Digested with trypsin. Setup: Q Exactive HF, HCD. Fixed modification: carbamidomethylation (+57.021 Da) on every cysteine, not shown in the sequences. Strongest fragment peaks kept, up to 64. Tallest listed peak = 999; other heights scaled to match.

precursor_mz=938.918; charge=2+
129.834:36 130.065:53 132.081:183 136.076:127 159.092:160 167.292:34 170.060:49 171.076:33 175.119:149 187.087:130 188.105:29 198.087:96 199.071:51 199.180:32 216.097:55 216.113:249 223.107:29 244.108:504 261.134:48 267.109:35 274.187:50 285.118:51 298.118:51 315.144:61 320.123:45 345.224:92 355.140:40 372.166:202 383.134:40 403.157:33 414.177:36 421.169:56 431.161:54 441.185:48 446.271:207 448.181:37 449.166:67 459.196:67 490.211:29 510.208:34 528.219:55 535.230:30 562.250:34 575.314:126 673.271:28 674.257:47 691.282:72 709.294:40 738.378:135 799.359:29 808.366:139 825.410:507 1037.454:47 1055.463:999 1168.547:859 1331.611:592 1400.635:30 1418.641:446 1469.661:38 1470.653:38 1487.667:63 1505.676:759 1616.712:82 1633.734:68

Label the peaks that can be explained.
175.119 y1+ +R | 274.187 y2+ +V | 345.224 y3+ +A | 446.271 y4+ +T | 575.314 y5+ +E | 738.378 y6+ +Y | 825.410 y7+ +S | 1055.463 y9+ +DD | 1168.547 y10+ +I | 1331.611 y11+ +Y | 1418.641 y12+ +S | 1505.676 y13+ +S | 1633.734 y14+ +Q | 244.108 b2+ +GW | 372.166 b3+ +Q | 459.196 b4+ +S | 709.294 b6+ +SY | 1037.454 y9-H2O+ | 1400.635 y12-H2O+ | 1487.667 y13-H2O+ | 1616.712 y14-NH3+ | 808.366 y14-H2O++ | 355.140 b3-NH3+ | 441.185 b4-H2O+ | 528.219 b5-H2O+ | 691.282 b6-H2O+ | 216.113 a2+ | 188.105 int. QS-CO | 198.087 int. QS-H2O | 216.097 int. QS | 315.144 int. WQ | 136.076 Y immonium | 159.092 W immonium

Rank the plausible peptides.
GWQSSYIDDSYETAVR
Chance of being right: 0.99
Other candidates: none in contention

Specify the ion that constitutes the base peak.
At m/z 1055.463 the ion is y9+, which denotes the last 9 residues (DDSYETAVR), charge 1+.

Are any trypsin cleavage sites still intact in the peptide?
Count: 0.